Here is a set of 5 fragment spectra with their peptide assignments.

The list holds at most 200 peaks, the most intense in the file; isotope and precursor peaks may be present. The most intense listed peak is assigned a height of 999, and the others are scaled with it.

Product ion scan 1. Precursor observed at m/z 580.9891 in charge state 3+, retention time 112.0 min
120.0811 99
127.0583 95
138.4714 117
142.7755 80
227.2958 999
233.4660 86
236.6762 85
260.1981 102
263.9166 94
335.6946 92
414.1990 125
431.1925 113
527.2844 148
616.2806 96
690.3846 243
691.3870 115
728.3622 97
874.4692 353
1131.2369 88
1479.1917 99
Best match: LNDALLNLPSPFADIK
ID confidence: highly likely, 90%
PTMs: none
Bond coverage: 5 of 15
Measured neutral mass: 1739.945 Da
Fragment annotation:
120.0811: imm F
260.1981: y(2)
414.1990: b(4)
431.1925: int(PFAD)
527.2844: b(5)
690.3846: y(6)
691.3870: y(6) iso1
874.4692: y(8)

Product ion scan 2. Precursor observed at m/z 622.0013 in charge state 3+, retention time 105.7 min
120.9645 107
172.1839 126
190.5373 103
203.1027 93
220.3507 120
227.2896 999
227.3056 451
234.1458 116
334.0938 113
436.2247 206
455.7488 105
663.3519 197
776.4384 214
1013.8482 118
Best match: LTM[+15.9949]LVSAVEQLQVMASK
ID confidence: highly likely, 90%
PTMs: oxidation on M3
Bond coverage: 4 of 16
Measured neutral mass: 1862.982 Da
Fragment annotation:
234.1458: y(2)
436.2247: y(4)
663.3519: y(6)
776.4384: y(7)

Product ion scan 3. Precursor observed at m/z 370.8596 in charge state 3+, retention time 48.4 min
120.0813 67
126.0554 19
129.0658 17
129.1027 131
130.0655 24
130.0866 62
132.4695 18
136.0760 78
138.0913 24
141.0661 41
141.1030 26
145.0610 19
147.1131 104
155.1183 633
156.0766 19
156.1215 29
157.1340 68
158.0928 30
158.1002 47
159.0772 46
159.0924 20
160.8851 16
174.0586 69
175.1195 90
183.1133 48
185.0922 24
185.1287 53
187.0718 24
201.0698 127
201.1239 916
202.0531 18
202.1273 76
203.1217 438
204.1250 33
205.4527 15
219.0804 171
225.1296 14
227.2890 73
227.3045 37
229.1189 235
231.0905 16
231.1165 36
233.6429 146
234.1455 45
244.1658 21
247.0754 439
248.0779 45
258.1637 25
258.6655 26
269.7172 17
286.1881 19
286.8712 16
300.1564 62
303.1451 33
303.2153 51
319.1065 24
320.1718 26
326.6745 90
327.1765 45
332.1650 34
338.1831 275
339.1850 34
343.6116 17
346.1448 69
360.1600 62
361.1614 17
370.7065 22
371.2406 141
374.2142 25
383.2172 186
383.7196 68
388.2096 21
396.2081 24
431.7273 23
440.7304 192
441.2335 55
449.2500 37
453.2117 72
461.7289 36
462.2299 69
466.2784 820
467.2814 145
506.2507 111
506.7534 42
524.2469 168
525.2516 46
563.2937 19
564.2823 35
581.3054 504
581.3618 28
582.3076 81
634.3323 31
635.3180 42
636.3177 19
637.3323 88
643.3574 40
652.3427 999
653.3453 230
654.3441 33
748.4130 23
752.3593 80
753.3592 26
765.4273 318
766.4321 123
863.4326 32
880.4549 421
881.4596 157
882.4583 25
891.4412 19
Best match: VMDLADYRK
ID confidence: almost certain, 99%
PTMs: none
Bond coverage: 8 of 8
Measured neutral mass: 1109.557 Da
Fragment annotation:
129.1027: y(1)-H2O
130.0866: y(1)-NH3
136.0760: imm Y
147.1131: y(1)
157.1340: int(LA-CO)
159.0772: int(AD-CO)
185.1287: int(LA)
187.0718: int(AD)
201.1239: int(DL-CO)
202.1273: int(DL-CO) iso1
203.1217: a(2)
204.1250: a(2) iso1
219.0804: int(MD-CO)
225.1296: y(3)-NH3²⁺
229.1189: int(DL)
231.1165: b(2)
233.6429: y(3)²⁺
234.1455: y(3)²⁺ iso1
247.0754: int(MD)
248.0779: int(MD) iso1
286.1881: y(2)-NH3
300.1564: int(DLA)
303.2153: y(2)
320.1718: int(YR)
326.6745: y(5)²⁺
327.1765: y(5)²⁺ iso1
346.1448: b(3)
360.1600: int(MDL)
361.1614: int(MDL) iso1
374.2142: y(6)-H2O²⁺
383.2172: y(6)²⁺
383.7196: y(6)²⁺ iso1
431.7273: y(7)-H2O²⁺
440.7304: y(7)²⁺
441.2335: y(7)²⁺ iso1
449.2500: y(3)-NH3
466.2784: y(3)
467.2814: y(3) iso1
506.2507: y(8)²⁺
506.7534: y(8)²⁺ iso1
563.2937: y(4)-H2O
564.2823: y(4)-NH3
581.3054: y(4)
582.3076: y(4) iso1
634.3323: y(5)-H2O
635.3180: y(5)-NH3
636.3177: y(5)-NH3 iso1
652.3427: y(5)
653.3453: y(5) iso1
654.3441: y(5) iso2
765.4273: y(6)
766.4321: y(6) iso1
863.4326: y(7)-NH3
880.4549: y(7)
881.4596: y(7) iso1
882.4583: y(7) iso2

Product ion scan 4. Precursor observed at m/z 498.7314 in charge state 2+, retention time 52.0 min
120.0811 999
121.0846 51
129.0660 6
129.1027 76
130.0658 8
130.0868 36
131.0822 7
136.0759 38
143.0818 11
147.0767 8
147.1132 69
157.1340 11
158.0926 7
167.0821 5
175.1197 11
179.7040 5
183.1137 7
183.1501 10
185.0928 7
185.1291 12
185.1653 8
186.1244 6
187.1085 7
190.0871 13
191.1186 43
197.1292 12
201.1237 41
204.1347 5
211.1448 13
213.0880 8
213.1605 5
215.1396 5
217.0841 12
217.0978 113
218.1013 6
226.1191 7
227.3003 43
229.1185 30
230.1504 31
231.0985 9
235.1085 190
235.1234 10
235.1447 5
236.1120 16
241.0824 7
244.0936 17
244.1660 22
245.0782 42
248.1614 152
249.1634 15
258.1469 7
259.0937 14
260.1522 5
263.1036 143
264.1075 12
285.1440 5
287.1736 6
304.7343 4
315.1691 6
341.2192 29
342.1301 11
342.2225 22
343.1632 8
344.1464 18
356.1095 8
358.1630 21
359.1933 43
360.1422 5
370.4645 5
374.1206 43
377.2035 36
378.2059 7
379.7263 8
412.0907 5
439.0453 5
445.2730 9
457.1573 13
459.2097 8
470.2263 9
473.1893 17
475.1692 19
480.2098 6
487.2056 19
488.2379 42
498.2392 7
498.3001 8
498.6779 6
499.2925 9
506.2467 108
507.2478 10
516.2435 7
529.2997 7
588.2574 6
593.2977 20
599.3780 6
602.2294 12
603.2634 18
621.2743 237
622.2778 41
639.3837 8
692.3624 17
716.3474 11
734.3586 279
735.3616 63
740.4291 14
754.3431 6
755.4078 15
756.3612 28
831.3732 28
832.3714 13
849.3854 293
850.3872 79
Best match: FDIDEETK
ID confidence: almost certain, 99%
PTMs: none
Bond coverage: 7 of 7
Measured neutral mass: 995.448 Da
Fragment annotation:
120.0811: imm F
121.0846: imm F iso1
129.1027: y(1)-H2O
130.0868: y(1)-NH3
147.1132: y(1)
201.1237: int(DI-CO)
213.0880: int(ET-H2O)
217.0841: int(DE-CO)
229.1185: int(DI)
230.1504: y(2)-H2O
231.0985: int(ET)
235.1085: a(2)
236.1120: a(2) iso1
241.0824: int(EE-H2O)
245.0782: int(DE)
248.1614: y(2)
249.1634: y(2) iso1
259.0937: int(EE)
263.1036: b(2)
264.1075: b(2) iso1
342.1301: int(EET-H2O)
344.1464: int(DID)
356.1095: int(DEE-H2O)
358.1630: int(IDE)
359.1933: y(3)-H2O
360.1422: int(EET)
374.1206: int(DEE)
377.2035: y(3)
378.2059: y(3) iso1
473.1893: int(DIDE)
475.1692: int(DEET)
487.2056: int(IDEE)
488.2379: y(4)-H2O
506.2467: y(4)
507.2478: y(4) iso1
603.2634: y(5)-H2O
621.2743: y(5)
622.2778: y(5) iso1
716.3474: y(6)-H2O
734.3586: y(6)
735.3616: y(6) iso1
831.3732: y(7)-H2O
832.3714: y(7)-H2O iso1
849.3854: y(7)
850.3872: y(7) iso1

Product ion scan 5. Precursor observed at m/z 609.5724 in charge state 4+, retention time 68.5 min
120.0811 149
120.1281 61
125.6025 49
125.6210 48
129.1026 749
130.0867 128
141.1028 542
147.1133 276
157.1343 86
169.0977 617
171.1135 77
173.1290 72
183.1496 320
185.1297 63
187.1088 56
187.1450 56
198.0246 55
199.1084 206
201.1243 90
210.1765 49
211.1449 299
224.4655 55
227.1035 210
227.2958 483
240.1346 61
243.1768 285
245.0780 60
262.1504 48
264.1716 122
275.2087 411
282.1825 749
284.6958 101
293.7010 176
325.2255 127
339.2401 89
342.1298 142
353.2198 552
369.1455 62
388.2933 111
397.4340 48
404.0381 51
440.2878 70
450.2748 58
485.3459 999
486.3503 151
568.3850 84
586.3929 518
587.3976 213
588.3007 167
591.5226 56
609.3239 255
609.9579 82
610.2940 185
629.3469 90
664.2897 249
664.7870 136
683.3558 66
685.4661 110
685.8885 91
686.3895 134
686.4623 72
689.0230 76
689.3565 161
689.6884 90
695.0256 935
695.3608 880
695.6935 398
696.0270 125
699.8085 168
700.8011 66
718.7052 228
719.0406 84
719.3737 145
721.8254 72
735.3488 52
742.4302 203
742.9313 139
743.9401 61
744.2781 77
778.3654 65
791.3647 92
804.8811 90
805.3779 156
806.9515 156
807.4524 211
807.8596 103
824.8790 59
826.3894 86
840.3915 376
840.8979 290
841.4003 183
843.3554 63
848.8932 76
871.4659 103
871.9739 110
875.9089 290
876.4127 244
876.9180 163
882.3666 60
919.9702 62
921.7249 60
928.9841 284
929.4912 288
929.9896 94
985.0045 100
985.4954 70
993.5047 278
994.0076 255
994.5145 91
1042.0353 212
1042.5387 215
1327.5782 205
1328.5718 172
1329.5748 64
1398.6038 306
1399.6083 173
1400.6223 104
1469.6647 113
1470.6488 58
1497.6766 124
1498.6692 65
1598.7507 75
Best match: APLAPEDEELLRDDDAVTPIKK
ID confidence: almost certain, 98%
PTMs: none
Bond coverage: 17 of 21
Measured neutral mass: 2434.260 Da
Fragment annotation:
129.1026: y(1)-H2O
130.0867: y(1)-NH3
141.1028: a(2)
147.1133: y(1)
157.1343: int(LA-CO)
169.0977: b(2)
171.1135: int(AV)
173.1290: int(VT-CO)
183.1496: int(PL-CO)
185.1297: int(LA)
199.1084: int(TP)
201.1243: int(VT)
211.1449: int(PL)
227.1035: int(PE)
243.1768: y(4)²⁺
245.0780: int(ED)
264.1716: b(3)-H2O
275.2087: y(2)
282.1825: b(3)
284.6958: y(5)-H2O²⁺
293.7010: y(5)²⁺
325.2255: a(4)
339.2401: int(PIK)
342.1298: int(PED)
353.2198: b(4)
388.2933: y(3)
440.2878: int(TPIK)
450.2748: b(5)
485.3459: y(4)
486.3503: y(4) iso1
568.3850: y(5)-H2O
586.3929: y(5)
587.3976: y(5) iso1
629.3469: y(11)²⁺
685.4661: y(6)
685.8885: y(12)²⁺
686.3895: y(12)²⁺ iso1
695.0256: y(18)³⁺
695.3608: y(18)³⁺ iso1
695.6935: y(18)³⁺ iso2
696.0270: y(18)³⁺ iso3
718.7052: y(19)³⁺
719.0406: y(19)³⁺ iso1
719.3737: y(19)³⁺ iso2
742.4302: y(13)²⁺
742.9313: y(13)²⁺ iso1
805.3779: b(8)-H2O
806.9515: y(14)²⁺
807.4524: y(14)²⁺ iso1
840.3915: b(15)²⁺
840.8979: b(15)²⁺ iso1
841.4003: b(15)²⁺ iso2
871.4659: y(15)²⁺
871.9739: y(15)²⁺ iso1
875.9089: b(16)²⁺
876.4127: b(16)²⁺ iso1
876.9180: b(16)²⁺ iso2
928.9841: y(16)²⁺
929.4912: y(16)²⁺ iso1
929.9896: y(16)²⁺ iso2
993.5047: y(17)²⁺
994.0076: y(17)²⁺ iso1
994.5145: y(17)²⁺ iso2
1042.0353: y(18)²⁺
1042.5387: y(18)²⁺ iso1

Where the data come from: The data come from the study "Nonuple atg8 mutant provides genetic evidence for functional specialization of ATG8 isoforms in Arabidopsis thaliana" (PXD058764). Source species: Arabidopsis thaliana. Experimental condition: strain: Col-0; material: seedlings, 7-day-old; extract: streptavidin pull-down of biotinylated proteins, on-bead trypsin digest. Enzymatic digestion was performed using trypsin. Spectra were recorded on Orbitrap Exploris 480 using HCD fragmentation.